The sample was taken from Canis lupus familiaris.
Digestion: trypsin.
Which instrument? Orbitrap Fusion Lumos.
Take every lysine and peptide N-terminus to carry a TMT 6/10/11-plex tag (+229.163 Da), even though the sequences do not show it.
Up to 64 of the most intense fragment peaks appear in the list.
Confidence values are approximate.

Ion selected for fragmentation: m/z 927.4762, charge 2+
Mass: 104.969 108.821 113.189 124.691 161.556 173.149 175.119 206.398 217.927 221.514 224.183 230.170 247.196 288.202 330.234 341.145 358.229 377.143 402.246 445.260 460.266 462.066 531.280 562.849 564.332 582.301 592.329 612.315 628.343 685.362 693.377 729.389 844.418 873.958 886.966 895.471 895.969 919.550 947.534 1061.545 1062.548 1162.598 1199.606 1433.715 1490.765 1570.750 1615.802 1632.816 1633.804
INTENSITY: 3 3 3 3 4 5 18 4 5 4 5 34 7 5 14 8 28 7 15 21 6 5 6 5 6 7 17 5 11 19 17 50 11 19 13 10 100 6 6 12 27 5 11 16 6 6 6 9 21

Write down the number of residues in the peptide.
The peptide has 14 residues.

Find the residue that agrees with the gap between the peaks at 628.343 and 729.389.
Difference 101.046, in line with threonine (T) (residue mass 101.048).

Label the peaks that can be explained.
175.119 y_1 | 288.202 y_2 | 402.246 y_3 | 628.343 y_5 | 729.389 y_6 | 844.418 y_7 | 358.229 b_1 | 445.260 b_2 | 592.329 b_3 | 693.377 b_4 | 1061.545 b_8-CH4SO | 1162.598 b_9-CH4SO | 330.234 a_1 | 564.332 a_3 | 895.471 p-CH4SO++ | 341.145 int(PEN) | 230.170 cleaved tag

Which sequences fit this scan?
{"QSFTM[Oxidation]VADTPENLR": 0.90}

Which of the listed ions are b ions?
b1, b2, b3 and b4.

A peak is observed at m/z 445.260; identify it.
The peak at m/z 445.260 comes from b_2, that is, the first 2 residues (QS), charge 1+.